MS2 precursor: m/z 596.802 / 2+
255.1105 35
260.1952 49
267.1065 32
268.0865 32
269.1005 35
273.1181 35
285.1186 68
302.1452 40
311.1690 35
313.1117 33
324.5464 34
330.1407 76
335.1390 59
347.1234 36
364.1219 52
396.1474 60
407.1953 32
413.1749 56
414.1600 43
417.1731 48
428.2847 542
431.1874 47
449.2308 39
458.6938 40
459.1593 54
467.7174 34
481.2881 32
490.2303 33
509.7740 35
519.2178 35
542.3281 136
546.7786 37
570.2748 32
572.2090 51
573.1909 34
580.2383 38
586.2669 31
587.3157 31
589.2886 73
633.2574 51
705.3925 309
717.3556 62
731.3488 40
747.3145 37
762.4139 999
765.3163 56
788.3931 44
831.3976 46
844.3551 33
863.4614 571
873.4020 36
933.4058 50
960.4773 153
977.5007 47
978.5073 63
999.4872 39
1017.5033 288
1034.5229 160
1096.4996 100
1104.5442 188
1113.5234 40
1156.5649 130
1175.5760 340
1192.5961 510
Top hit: NTNTSDVWKK (0.80)
Ions assigned:
255.1105 35 unassigned
260.1952 49 unassigned
267.1065 32 unassigned
268.0865 32 unassigned
269.1005 35 unassigned
273.1181 35 unassigned
285.1186 68 unassigned
302.1452 40 a3+
311.1690 35 unassigned
313.1117 33 b3-NH3+
324.5464 34 unassigned
330.1407 76 b3+
335.1390 59 unassigned
347.1234 36 unassigned
364.1219 52 unassigned
396.1474 60 unassigned
407.1953 32 unassigned
413.1749 56 b4-H2O+
414.1600 43 b4-NH3+
417.1731 48 unassigned
428.2847 542 unassigned
431.1874 47 b4+
449.2308 39 unassigned
458.6938 40 unassigned
459.1593 54 unassigned
467.7174 34 unassigned
481.2881 32 unassigned
490.2303 33 unassigned
509.7740 35 unassigned
519.2178 35 unassigned
542.3281 136 unassigned
546.7786 37 unassigned
570.2748 32 unassigned
572.2090 51 unassigned
573.1909 34 unassigned
580.2383 38 unassigned
586.2669 31 unassigned
587.3157 31 unassigned
589.2886 73 unassigned
633.2574 51 unassigned
705.3925 309 unassigned
717.3556 62 unassigned
731.3488 40 unassigned
747.3145 37 unassigned
762.4139 999 y6+
765.3163 56 unassigned
788.3931 44 unassigned
831.3976 46 unassigned
844.3551 33 unassigned
863.4614 571 y7+
873.4020 36 unassigned
933.4058 50 unassigned
960.4773 153 y8-NH3+
977.5007 47 y8+
978.5073 63 unassigned
999.4872 39 unassigned
1017.5033 288 unassigned
1034.5229 160 unassigned
1096.4996 100 unassigned
1104.5442 188 unassigned
1113.5234 40 unassigned
1156.5649 130 unassigned
1175.5760 340 unassigned
1192.5961 510 precursor+

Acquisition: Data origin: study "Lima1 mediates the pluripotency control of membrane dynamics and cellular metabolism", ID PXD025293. Organism: Mus musculus. Sample conditions: treatment: proximity-dependent biotinylation of Lima1 interactors; extract: anti-biotin antibody enrichment of biotinylated peptides. The proteins were cleaved with trypsin. Measurements were performed with timsTOF Pro as the instrument. Processing: isotope clusters collapsed and converted to charge 1; other peaks left as measured.